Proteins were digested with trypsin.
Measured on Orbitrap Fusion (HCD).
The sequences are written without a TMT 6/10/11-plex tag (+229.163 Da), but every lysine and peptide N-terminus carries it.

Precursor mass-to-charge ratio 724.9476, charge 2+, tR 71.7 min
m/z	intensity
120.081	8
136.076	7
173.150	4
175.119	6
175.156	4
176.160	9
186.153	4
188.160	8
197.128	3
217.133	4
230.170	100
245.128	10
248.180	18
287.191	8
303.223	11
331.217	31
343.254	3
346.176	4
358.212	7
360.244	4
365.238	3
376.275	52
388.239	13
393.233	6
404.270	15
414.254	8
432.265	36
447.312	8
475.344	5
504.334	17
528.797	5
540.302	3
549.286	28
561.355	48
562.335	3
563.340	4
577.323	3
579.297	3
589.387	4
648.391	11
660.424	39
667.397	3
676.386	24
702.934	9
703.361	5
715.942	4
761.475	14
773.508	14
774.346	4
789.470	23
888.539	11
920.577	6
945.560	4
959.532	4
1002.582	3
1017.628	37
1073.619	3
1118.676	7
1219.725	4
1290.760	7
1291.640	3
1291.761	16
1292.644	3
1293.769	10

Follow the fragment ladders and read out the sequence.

The neutral mass calculated from the precursor m/z 724.9476 and charge 2+ is 1447.881 Da.

The y series is read from the C-terminus and starts from water plus a proton (19.018):
y1 376.275: +357.257 = K(+229.16)
y2 447.312: +71.037 = A
y3 504.334: +57.022 = G
y4 561.355: +57.021 = G
y5 660.424: +99.069 = V
y6 773.508: +113.084 = L/I
y7 920.577: +147.069 = F
y8 1017.628: +97.051 = P
y9 1118.676: +101.048 = T
MH+ - last y ion: 330.21 = T with the terminal +229.16

Starting from a proton (1.007), the b series reads from the N-terminus:
b1 331.217: +330.210 = T with the terminal +229.16
b2 432.265: +101.048 = T
b4 676.386: +244.121 = a gap that fits F + P, or L/I + M (order open)
b5 789.470: +113.084 = L/I
b6 888.539: +99.069 = V
b7 945.560: +57.021 = G
b8 1002.582: +57.022 = G
b9 1073.619: +71.037 = A
Gap between the last b ion and the whole peptide (MH+, less water): 357.26 = K(+229.16)

Calculated mass 1447.880 Da; matched peptide TTPFIVGGAK. The mass differences alone cannot distinguish L from I.

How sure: 0.99
Peak identities:
| m/z | ion |
|---|---|
| 376.275 | y1 |
| 447.312 | y2 |
| 504.334 | y3 |
| 561.355 | y4 |
| 660.424 | y5 |
| 773.508 | y6 |
| 920.577 | y7 |
| 1017.628 | y8 |
| 1118.676 | y9 |
| 331.217 | b1 |
| 432.265 | b2 |
| 676.386 | b4 |
| 789.470 | b5 |
| 888.539 | b6 |
| 945.560 | b7 |
| 1002.582 | b8 |
| 1073.619 | b9 |
| 414.254 | b2-H2O |
| 303.223 | a1 |
| 404.270 | a2 |
| 648.391 | a4 |
| 761.475 | a5 |
| 715.942 | p-H2O^2+ |
| 217.133 | int. PF-CO |
| 245.128 | int. PF |
| 346.176 | int. TPF |
| 358.212 | int. PFI |
| 120.081 | imm F |
| 230.170 | tag ion |